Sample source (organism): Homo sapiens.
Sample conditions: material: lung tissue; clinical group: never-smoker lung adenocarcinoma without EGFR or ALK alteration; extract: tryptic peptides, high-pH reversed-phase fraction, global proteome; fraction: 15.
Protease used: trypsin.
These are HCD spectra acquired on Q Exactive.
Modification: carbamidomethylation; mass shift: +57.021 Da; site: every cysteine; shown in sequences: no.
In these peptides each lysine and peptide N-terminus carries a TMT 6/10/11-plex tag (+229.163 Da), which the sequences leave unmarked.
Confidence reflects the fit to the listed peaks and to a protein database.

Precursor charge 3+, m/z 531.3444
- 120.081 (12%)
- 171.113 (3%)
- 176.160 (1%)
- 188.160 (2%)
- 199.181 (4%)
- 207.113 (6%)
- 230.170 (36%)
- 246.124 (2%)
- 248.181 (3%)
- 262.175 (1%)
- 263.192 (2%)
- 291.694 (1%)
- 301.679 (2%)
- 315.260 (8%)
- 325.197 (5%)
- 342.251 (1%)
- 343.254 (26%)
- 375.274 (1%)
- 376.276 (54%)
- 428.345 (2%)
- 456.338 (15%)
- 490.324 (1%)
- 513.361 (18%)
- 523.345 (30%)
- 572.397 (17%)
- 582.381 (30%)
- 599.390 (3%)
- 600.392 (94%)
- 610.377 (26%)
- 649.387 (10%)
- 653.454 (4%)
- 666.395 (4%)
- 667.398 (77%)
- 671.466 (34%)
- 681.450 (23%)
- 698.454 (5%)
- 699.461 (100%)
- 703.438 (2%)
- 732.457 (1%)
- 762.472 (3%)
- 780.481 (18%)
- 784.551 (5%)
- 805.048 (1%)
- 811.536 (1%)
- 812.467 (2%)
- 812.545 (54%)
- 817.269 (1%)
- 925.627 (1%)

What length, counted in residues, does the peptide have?
11 residues in total.

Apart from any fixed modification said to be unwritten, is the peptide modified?
Negative.

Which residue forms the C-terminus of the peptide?
Lysine, i.e. K.

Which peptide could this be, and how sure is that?
LIGSVLIGSFK (confidence 99%)

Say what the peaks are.
  120.081 imm F
  171.113 internal IG
  230.170 whole tag
  262.175 y2 2+
  315.260 a1
  325.197 y4-H2O 2+
  343.254 b1
  376.276 y1
  428.345 a2
  456.338 b2
  513.361 b3
  523.345 y2
  572.397 a4
  582.381 b4-H2O
  600.392 b4
  610.377 y3
  649.387 y4-H2O
  667.398 y4
  671.466 a5
  681.450 b5-H2O
  699.461 b5
  762.472 y5-H2O
  780.481 y5
  784.551 a6
  812.545 b6
  925.627 b7

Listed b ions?
b1, b2, b3, b4, b5, b6 and b7.

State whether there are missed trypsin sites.
None.

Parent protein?
Fer-1-like protein 6 (FER1L6, Q2WGJ9), residues 155 to 165.

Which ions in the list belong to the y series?
y1, y2, y3, y4 and y5.